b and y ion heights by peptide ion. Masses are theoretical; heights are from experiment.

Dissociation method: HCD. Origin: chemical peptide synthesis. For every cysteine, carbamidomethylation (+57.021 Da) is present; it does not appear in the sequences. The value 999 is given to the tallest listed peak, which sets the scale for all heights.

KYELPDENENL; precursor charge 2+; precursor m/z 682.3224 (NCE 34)
132.102 190 <y_1>
246.145 310 <y_2>
292.166 180 <b_2>
421.208 270 <b_3>
495.232 20 <b_8 2+>
534.292 999 <b_4>
559.754 100 <b_9 2+>
631.345 50 <b_5>
746.372 250 <b_6>
830.353 170 <y_7>
875.415 270 <b_7>
943.437 30 <y_8>
989.457 210 <b_8>
1118.500 190 <b_9>
1232.543 70 <b_10>

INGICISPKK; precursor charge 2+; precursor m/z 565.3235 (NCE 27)
147.113 170 <y_1>
228.134 310 <b_2>
275.208 60 <y_2>
285.156 340 <b_3>
366.707 50 <y_6 2+>
372.261 290 <y_3>
398.240 60 <b_4>
423.249 30 <y_7 2+>
451.760 280 <y_8 2+>
459.293 360 <y_4>
508.781 539 <y_9 2+>
558.270 50 <b_5>
572.377 180 <y_5>
671.354 60 <b_6>
732.407 999 <y_6>
758.387 20 <b_7>
845.491 140 <y_7>
902.513 879 <y_8>
983.534 30 <b_9>
1016.556 320 <y_9>

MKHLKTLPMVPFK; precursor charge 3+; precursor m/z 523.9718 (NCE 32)
147.113 220 <y_1>
260.143 150 <b_2>
294.181 120 <y_2>
311.175 10 <y_5 2+>
319.694 50 <b_5 2+>
359.701 619 <y_6 2+>
370.218 70 <b_6 2+>
391.234 999 <y_3>
397.202 50 <b_3>
416.243 20 <y_7 2+>
426.760 240 <b_7 2+>
475.286 30 <b_8 2+>
490.302 180 <y_4>
510.286 130 <b_4>
530.815 10 <y_9 2+>
540.806 40 <b_9 2+>
587.357 20 <y_10 2+>
590.341 60 <b_10 2+>
621.343 140 <y_5>
638.381 70 <b_5>
638.867 20 <b_11 2+>
655.886 190 <y_11 2+>
718.396 619 <y_6>
719.934 50 <y_12 2+>
739.428 40 <b_6>
831.480 30 <y_7>
852.512 70 <b_7>
932.527 50 <y_8>
1060.622 50 <y_9>
1173.706 10 <y_10>
1179.674 10 <b_10>

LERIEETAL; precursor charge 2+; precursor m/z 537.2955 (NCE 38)
132.102 999 <y_1>
203.139 430 <y_2>
243.134 180 <b_2>
304.187 10 <y_3>
321.184 70 <b_5 2+>
385.706 50 <b_6 2+>
399.235 350 <b_3>
436.230 30 <b_7 2+>
512.319 110 <b_4>
641.362 589 <b_5>
770.404 949 <b_6>
831.457 50 <y_7>
871.452 609 <b_7>
942.489 320 <b_8>
960.500 40 <y_8>

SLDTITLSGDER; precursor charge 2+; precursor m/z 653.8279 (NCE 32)
175.119 110 <y_1>
201.123 270 <b_2>
304.162 290 <y_2>
316.150 160 <b_3>
417.198 220 <b_4>
419.188 20 <y_3>
476.210 140 <y_4>
530.282 20 <b_5>
563.242 350 <y_5>
631.330 30 <b_6>
676.326 280 <y_6>
777.374 999 <y_7>
890.458 230 <y_8>
991.505 160 <y_9>
1106.532 290 <y_10>

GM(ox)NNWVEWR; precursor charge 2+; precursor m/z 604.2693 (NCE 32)
175.119 350 <y_1>
205.064 340 <b_2>
319.107 70 <b_3>
361.198 999 <y_2>
433.150 80 <b_4>
490.241 869 <y_3>
589.309 979 <y_4>
619.229 60 <b_5>
718.298 10 <b_6>
775.389 559 <y_5>
889.432 290 <y_6>
1003.474 739 <y_7>

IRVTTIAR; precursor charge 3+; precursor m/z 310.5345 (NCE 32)
175.119 999 <y_1>
235.658 20 <b_4 2+>
246.156 749 <y_2>
270.192 310 <b_2>
281.171 30 <y_5 2+>
359.240 300 <y_3>
369.261 60 <b_3>
408.756 50 <y_7 2+>
460.288 150 <y_4>
470.309 90 <b_4>
571.356 50 <b_5>

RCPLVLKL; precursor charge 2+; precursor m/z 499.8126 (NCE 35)
132.102 90 <y_1>
260.197 320 <y_2>
264.142 40 <b_4 2+>
313.676 20 <b_5 2+>
317.139 100 <b_2>
373.281 50 <y_3>
527.276 370 <b_4>
626.344 999 <b_5>
739.428 829 <b_6>
867.523 50 <b_7>

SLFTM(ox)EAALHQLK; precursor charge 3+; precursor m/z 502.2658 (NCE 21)
201.123 170 <b_2>
348.192 20 <b_3>
525.314 10 <y_4>
528.779 50 <y_9 2+>
579.303 180 <y_10 2+>
652.837 999 <y_11 2+>
709.436 10 <y_6>

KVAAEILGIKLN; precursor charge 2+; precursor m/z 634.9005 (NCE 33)
133.061 111 <y_1>
228.171 388 <b_2>
246.145 277 <y_2>
299.208 333 <b_3>
370.245 166 <b_4>
374.240 943 <y_3>
487.324 111 <y_4>
499.287 277 <b_5>
512.332 55 <b_10 2+>
544.345 444 <y_5>
568.874 721 <b_11 2+>
612.372 388 <b_6>
657.429 333 <y_6>
725.456 333 <b_7>
770.513 166 <y_7>
782.477 555 <b_8>
895.561 999 <b_9>
899.556 111 <y_8>
970.593 166 <y_9>
1023.656 166 <b_10>
1041.630 555 <y_10>
1140.699 166 <y_11>

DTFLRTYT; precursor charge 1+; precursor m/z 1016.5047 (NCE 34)
217.082 120 <b_2>
283.129 20 <y_2>
364.150 390 <b_3>
384.177 10 <y_3>
477.234 140 <b_4>
540.278 90 <y_4>
633.336 360 <b_5>
653.362 60 <y_5>
734.383 110 <b_6>
800.430 150 <y_6>
897.446 130 <b_7>
901.478 999 <y_7>

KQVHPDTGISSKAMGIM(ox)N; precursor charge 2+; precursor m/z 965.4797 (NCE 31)
280.096 636 <y_2>
356.229 182 <b_3>
393.180 121 <y_3>
493.288 999 <b_4>
581.242 121 <y_5>
675.362 151 <b_13 2+>
705.368 212 <b_6>
740.882 121 <b_14 2+>
769.393 91 <b_15 2+>
787.869 182 <y_15 2+>
825.935 394 <b_16 2+>
899.453 272 <b_17 2+>
954.438 91 <y_9>
976.521 151 <b_9>
1063.553 121 <b_10>
1225.592 151 <y_12>
1349.717 91 <b_13>
1437.671 363 <y_14>
1480.758 121 <b_14>

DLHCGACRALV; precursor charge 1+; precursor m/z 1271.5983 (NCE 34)
366.177 250 <b_3>
458.309 50 <y_4>
526.208 150 <b_4>
583.229 90 <b_5>
618.339 30 <y_5>
654.266 190 <b_6>
689.376 30 <y_6>
746.398 110 <y_7>
814.297 80 <b_7>
906.428 80 <y_8>
970.398 200 <b_8>
1041.435 50 <b_9>
1043.487 80 <y_9>
1154.519 80 <b_10>
1156.571 999 <y_10>